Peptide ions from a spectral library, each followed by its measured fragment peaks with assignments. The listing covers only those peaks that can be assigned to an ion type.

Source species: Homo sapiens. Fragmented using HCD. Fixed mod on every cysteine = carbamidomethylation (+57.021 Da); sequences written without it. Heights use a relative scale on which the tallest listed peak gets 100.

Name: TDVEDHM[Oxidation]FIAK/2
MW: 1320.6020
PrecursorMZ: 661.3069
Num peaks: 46
110.071 18 imm(H)
120.081 6 imm(F)
129.102 37 y1-H2O
130.086 29 y1-NH3
147.113 50 y1
187.108 12 internal DV-CO
189.087 36 a2
200.139 10 y2-H2O
201.123 9 y2-NH3
215.102 6 internal DV
217.082 100 b2
218.150 60 y2
229.118 7 internal VE
316.150 19 b3
331.234 8 y3
344.145 6 internal DVE
382.136 8 internal EDH
400.128 5 internal DHM[Oxidation]
478.302 12 y4
494.731 6 y8-H2O 2+
503.736 7 y8 2+
521.271 16 y9-CH4SO 2+
547.197 7 internal DHM[Oxidation]F
553.270 15 y9 2+
561.339 10 y5-CH4SO
578.785 6 y10-CH4SO 2+
610.784 8 y10 2+
625.338 9 y5
629.309 12 precursor-CH4SO 2+
669.283 9 a6
697.279 15 b6
698.399 16 y6-CH4SO
762.397 15 y6
780.316 10 b7-CH4SO
813.426 20 y7-CH4SO
844.315 20 b7
877.425 17 y7
927.386 14 b8-CH4SO
942.468 29 y8-CH4SO
963.388 5 a8
991.382 22 b8
1006.465 19 y8
1040.469 9 b9-CH4SO
1041.540 11 y9-CH4SO
1104.464 7 b9
1105.544 8 y9
Chance of being right: 99%